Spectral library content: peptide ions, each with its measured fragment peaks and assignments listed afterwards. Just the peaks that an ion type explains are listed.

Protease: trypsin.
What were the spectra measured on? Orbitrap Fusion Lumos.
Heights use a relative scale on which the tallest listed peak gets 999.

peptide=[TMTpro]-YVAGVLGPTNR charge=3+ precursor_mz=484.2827
'244.134','115' = y4²⁺;
'272.136','50' = y2-NH3;
'305.215','68' = intact tag;
'390.210','79' = y3;
'440.282','91' = a1;
'468.278','390' = b1;
'470.235','74' = y4-NH3;
'487.262','378' = y4;
'527.256','101' = y5-NH3;
'539.351','55' = a2;
'544.283','916' = y5;
'567.346','360' = b2;
'638.381','162' = b3;
'657.367','421' = y6;
'695.404','999' = b4;
'738.428','37' = y7-H2O;
'766.475','131' = a5;
'794.471','326' = b5
Reliability: very high